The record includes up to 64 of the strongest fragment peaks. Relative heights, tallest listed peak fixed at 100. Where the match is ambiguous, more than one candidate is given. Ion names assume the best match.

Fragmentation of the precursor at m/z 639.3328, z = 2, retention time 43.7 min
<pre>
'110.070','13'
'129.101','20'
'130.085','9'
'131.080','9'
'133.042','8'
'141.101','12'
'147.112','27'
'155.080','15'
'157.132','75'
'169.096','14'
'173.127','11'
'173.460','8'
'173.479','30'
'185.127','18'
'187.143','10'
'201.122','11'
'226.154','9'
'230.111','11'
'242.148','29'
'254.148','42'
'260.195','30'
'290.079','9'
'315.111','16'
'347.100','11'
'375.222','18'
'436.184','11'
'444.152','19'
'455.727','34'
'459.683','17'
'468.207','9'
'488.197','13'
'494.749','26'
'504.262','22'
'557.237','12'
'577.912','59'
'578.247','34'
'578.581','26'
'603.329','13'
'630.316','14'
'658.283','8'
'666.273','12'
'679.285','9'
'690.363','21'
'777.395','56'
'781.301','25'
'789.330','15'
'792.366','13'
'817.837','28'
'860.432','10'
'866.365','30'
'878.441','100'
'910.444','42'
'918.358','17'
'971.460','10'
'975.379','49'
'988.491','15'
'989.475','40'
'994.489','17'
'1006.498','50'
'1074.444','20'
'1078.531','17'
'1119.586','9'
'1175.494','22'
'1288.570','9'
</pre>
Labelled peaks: y1-H2O = 129.101, y1-NH3 = 130.085, a2 = 131.080, y1 = 147.112, b3-H2O = 254.148, y2 = 260.195, y3 = 375.222, y9-H2O²⁺ = 494.749, y4 = 504.262, y5 = 603.329, y6 = 690.363, y7 = 777.395, y8-H2O = 860.432, y8 = 878.441, y9-H2O = 988.491, y9-NH3 = 989.475, y9 = 1006.498, y10 = 1119.586
Best hit: GTIQTSSVEDLK, probability 99%
Modified residues: none
Chemical formula: C53H92N14O22
Share of listed intensity explained: 37%
Cleavages seen: 10 of 11
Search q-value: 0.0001

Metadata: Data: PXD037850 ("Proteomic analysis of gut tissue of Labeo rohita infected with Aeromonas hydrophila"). Material from Labeo rohita was analysed. The peptides come from proteins digested with trypsin. Acquired on Orbitrap Fusion with HCD.